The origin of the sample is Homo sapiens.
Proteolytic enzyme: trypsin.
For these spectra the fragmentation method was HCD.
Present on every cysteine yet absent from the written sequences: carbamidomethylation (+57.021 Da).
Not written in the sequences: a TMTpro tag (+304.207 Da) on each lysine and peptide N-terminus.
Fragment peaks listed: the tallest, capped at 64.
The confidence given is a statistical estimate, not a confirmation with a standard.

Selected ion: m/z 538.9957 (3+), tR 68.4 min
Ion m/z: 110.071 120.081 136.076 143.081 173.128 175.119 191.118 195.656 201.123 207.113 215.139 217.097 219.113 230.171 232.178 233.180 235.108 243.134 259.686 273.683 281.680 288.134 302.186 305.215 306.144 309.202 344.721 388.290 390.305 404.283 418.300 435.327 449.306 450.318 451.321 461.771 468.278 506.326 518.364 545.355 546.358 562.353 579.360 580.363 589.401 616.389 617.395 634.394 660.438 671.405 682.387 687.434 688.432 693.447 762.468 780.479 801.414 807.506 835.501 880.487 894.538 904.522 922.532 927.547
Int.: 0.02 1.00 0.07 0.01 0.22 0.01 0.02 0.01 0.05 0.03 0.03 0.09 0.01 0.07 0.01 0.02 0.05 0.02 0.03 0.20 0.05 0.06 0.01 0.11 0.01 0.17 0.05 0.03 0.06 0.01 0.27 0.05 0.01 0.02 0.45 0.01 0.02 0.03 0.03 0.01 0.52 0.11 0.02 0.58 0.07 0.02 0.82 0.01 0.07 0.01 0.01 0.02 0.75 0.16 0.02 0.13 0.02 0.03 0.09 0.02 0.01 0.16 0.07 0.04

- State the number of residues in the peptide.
  The peptide is 9 residues long.

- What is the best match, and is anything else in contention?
  LQAAFSLEK [0.99]

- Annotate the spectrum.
  imm. F at 120.081, b(3) at 617.395, b(4) at 688.432, y(2) at 580.363, b(2) at 546.358, y(1) at 451.321, b(1) at 418.300, internal SL-CO at 173.128, b(6)-H2O at 904.522, y(3) at 693.447, y(4) at 780.479, y(2)-H2O at 562.353, cleaved tag at 305.215, b(5) at 835.501, internal FS-H2O at 217.097, a(4) at 660.438, a(3) at 589.401, b(6) at 922.532, a(1) at 390.305, internal AFS-H2O at 288.134, internal SL at 201.123, internal FS at 235.108, y(2)-H2O 2+ at 281.680, y(5) at 927.547, internal LE-CO at 215.139, a(5) at 807.506, internal FS-CO at 207.113, a(2) at 518.364, internal AF-CO at 191.118, internal LE at 243.134, y(4)-H2O at 762.468, b(4)-NH3 at 671.405, internal AA at 143.081, a(6) at 894.538, internal AF at 219.113, internal AFS at 306.144

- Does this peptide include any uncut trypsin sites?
  None.

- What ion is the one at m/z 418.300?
  The ion b(1) gives the peak at m/z 418.300; it corresponds to the first residue (L), charge 1+.